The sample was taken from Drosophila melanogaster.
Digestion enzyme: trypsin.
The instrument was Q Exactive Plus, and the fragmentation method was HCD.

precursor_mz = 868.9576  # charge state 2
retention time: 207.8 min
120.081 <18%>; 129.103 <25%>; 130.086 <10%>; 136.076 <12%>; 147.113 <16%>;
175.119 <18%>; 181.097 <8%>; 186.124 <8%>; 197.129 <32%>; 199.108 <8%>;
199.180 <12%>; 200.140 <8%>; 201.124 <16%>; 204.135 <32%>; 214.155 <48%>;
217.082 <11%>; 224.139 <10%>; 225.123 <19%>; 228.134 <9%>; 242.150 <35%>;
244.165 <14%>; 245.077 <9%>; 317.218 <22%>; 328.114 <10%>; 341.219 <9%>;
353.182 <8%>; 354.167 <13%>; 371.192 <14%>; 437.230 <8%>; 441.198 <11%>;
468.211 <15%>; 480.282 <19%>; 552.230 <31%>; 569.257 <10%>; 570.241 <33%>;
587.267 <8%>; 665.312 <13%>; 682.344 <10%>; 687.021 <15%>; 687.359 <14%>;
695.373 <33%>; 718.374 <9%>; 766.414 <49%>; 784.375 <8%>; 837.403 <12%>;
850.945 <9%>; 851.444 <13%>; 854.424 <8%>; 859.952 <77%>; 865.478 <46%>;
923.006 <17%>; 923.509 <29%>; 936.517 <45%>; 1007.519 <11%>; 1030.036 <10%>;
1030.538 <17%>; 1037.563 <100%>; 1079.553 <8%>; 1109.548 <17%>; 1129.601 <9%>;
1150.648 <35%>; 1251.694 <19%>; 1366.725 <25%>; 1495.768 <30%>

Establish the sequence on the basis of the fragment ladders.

Since the precursor at m/z 868.9576 has charge 2+, its neutral mass is 1735.901 Da.

y series, reading in from the C-terminus, initial value water plus a proton (19.018):
y1 147.113: +128.095 = K
y2 204.135: +57.022 = G
y3 317.218: +113.083 = L/I
y4 480.282: +163.064 = Y
y6 695.373: +215.091 = a gap that could be N + T, or Q + S
y7 766.414: +71.041 = A
y8 865.478: +99.064 = V
y9 936.517: +71.039 = A
y10 1037.563: +101.046 = T
y11 1150.648: +113.085 = L/I
y12 1251.694: +101.046 = T
y13 1366.725: +115.031 = D
y14 1495.768: +129.043 = E
From the last y ion to the whole peptide (MH+): 241.14 = a gap that could be L/I + Q

The b ions, taken from the N-terminus, build up from a proton (1.007):
b2 242.150: +241.143 = a gap that could be L/I + Q
b3 371.192: +129.042 = E
b5 587.267: +216.075 = a gap that could be D + T, or E + S

That gives [241.143 Da]EDTLTAVA[215.091 Da]YLGK; these steps do not settle the rest. Mass does not tell L from I, so L stands for either.

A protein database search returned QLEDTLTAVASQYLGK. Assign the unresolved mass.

- QL: calculated 241.143, observed 241.143
- SQ: calculated 215.091, observed 215.091
Total: 1735.899 Da calculated, 1735.901 Da from the precursor.

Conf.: very high, 99%
Matched peaks: 147.11 (y1+); 204.14 (y2+); 317.22 (y3+); 480.28 (y4+); 695.37 (y6+); 766.41 (y7+); 865.48 (y8+); 936.52 (y9+); 1037.56 (y10+); 1150.65 (y11+); 1251.69 (y12+); 1366.73 (y13+); 1495.77 (y14+); 242.15 (b2+); 371.19 (b3+); 587.27 (b5+); 129.10 (y1-H2O+); 130.09 (y1-NH3+); 186.12 (y2-H2O+); 224.14 (b2-H2O+); 225.12 (b2-NH3+); 353.18 (b3-H2O+); 354.17 (b3-NH3+); 468.21 (b4-H2O+); 569.26 (b5-H2O+); 570.24 (b5-NH3+); 682.34 (b6-H2O+); 784.38 (b7-NH3+); 854.42 (b8-H2O+); 214.16 (a2+); 859.95 (p-H2O++); 217.08 (internal-DT); 245.08 (internal-ED); 136.08 (Imm-Y)